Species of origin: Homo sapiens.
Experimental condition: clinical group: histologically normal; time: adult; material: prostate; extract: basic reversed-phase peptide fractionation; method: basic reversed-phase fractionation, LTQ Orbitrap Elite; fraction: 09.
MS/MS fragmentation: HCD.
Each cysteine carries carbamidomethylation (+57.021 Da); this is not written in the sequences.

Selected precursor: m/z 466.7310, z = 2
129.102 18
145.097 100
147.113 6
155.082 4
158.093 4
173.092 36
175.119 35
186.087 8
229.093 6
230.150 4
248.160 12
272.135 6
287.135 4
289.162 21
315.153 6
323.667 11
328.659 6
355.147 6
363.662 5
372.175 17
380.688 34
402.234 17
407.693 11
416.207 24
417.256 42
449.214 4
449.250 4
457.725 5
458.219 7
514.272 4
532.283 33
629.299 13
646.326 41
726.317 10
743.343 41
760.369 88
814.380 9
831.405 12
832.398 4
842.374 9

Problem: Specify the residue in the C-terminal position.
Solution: R (arginine).

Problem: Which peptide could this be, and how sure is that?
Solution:
* TANNDKNR | confident

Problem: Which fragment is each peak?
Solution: y1 +R 175.119, y2 +N 289.162, y3 +K 417.256, y4 +D 532.283, y5 +N 646.326, y5^2+ 323.667, y6 +N 760.369, y6^2+ 380.688, y7 +A 831.405, y7^2+ 416.207, b2 +TA 173.092, b3 +N 287.135, y1-NH3 158.093, y2-NH3 272.135, y4-H2O 514.272, y5-NH3 629.299, y5-NH3^2+ 315.153, y6-NH3 743.343, y6-NH3^2+ 372.175, y7-NH3 814.380, y7-NH3^2+ 407.693, b2-H2O 155.082, a2 145.097, p-H2O^2+ 457.725, p-NH3^2+ 458.219, int AN 186.087, int NN 229.093

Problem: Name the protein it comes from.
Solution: Filamin-A (FLNA, P21333), residues 333 to 340.

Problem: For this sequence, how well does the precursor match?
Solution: m/z (calc) = 466.7309; error = +0.3 ppm.